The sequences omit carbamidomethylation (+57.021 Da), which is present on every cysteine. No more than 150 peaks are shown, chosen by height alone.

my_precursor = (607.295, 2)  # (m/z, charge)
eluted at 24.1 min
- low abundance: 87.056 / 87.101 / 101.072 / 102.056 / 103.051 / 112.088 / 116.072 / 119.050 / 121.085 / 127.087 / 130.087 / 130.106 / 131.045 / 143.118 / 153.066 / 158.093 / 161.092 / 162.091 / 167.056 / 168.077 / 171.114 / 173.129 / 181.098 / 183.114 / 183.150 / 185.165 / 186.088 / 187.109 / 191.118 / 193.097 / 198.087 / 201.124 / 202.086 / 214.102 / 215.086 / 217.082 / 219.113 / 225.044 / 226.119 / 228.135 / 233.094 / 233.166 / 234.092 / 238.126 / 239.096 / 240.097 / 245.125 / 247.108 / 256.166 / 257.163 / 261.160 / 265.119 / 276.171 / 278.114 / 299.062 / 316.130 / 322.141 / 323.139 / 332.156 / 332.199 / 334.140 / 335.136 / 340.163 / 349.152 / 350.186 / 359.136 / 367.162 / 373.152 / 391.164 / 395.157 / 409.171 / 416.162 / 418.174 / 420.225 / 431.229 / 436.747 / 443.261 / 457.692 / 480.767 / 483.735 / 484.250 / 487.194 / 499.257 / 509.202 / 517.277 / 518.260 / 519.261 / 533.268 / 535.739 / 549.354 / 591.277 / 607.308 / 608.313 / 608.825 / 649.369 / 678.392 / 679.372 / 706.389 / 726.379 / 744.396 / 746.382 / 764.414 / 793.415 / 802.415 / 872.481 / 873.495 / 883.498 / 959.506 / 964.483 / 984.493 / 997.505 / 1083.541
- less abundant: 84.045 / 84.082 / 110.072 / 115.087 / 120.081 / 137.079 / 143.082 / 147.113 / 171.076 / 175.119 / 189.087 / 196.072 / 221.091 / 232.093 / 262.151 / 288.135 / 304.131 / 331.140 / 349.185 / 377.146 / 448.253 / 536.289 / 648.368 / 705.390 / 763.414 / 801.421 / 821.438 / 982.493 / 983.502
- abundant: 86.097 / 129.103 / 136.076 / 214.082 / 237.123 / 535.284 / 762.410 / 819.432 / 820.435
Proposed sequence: (+43.01)-STYGGGLSVSSR [almost certain, 99%]
Modified residues: carbamylation on the N-terminus
Chemical formula: C49H80N16O20
Calculated monoisotopic mass: 1212.5735 Da
Matched intensity: 70%
Bonds covered: 11 of 11
Species: Homo sapiens
Observed mass: 1212.575 Da
Residues whose order the peaks leave open: none
Matched peaks:
136.076  imm(Y)
819.432  y9+
820.435  y9+ iso1
214.082  b2-H2O+
762.410  y8+
535.284  y5+
86.097  imm(L/I)
237.123  int(TY-CO)
982.493  y10+
175.119  y1+
349.185  y3+
705.390  y7+
763.414  y8+ iso1
648.368  y6+
448.253  y4+
983.502  y10+ iso1
821.438  y9+ iso2
536.289  y5+ iso1
137.079  imm(Y) iso1
377.146  b3-H2O+
232.093  b2+
221.091  int(YG)
801.421  y9-H2O+
304.131  int(TYG-H2O)
262.151  y2+
706.389  y7+ iso1
332.156  y3-NH3+
201.124  int(LS)
193.097  int(YG-CO)
649.369  y6+ iso1
265.119  int(TY)
143.118  int(GL-CO)
158.093  y1-NH3+
173.129  int(LS-CO)
367.162  a3+
395.157  b3+
350.186  y3+ iso1
247.108  int(TY-H2O)
278.114  int(YGG)
215.086  b2-H2O+ iso1
764.414  y8+ iso2
335.136  int(YGGG)
171.114  int(GL)
112.088  imm(R-NH3)
1083.541  y11+
744.396  y8-H2O+
533.268  y11-H2O++
238.126  int(TY-CO) iso1
431.229  y4-NH3+
131.045  b1+
87.101  imm(L/I) iso1
187.109  int(SV)
964.483  y10-H2O+
518.260  y5-NH3+
233.094  b2+ iso1
517.277  y5-H2O+
245.125  y2-NH3+
228.135  int(GGL)
103.051  a1+
509.202  b5+
322.141  int(TYG)
183.114  int(LS-H2O)

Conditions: The sample is from Homo sapiens. Recorded for this sample: material: lung tissue; clinical group: lung squamous cell carcinoma tumor; method: label-free LC-MS/MS, Q Exactive, basic reversed-phase fractionation; fraction: bRPLC fraction 07. Precursors were fragmented using HCD.